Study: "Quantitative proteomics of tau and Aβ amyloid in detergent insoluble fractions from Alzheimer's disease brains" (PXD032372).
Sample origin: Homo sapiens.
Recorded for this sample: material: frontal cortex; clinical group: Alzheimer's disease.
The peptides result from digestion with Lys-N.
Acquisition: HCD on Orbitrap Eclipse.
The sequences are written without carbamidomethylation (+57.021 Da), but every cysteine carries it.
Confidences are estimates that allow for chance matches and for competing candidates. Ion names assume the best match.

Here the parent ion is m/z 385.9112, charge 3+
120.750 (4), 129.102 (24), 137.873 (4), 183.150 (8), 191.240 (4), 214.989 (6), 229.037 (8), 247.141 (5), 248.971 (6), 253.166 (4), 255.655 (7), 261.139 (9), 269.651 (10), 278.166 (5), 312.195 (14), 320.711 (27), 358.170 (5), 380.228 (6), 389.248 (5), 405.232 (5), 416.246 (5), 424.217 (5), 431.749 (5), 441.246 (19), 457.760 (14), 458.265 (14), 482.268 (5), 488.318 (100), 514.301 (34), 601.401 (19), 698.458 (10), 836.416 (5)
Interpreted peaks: 129.102 -> b2++; 269.651 -> b5-NH3++; 278.166 -> b5++; 441.246 -> b4-NH3; 458.265 -> b4; 488.318 -> y4; 601.401 -> y5; 698.458 -> y6
Matches: {"KKSNPIIRTV": "strong"}
Elemental formula: C51H94N16O14 | Monoisotopic mass: 1154.7135 Da | Backbone bonds with an ion: 4 of 9 | Measured neutral mass: 1154.712 Da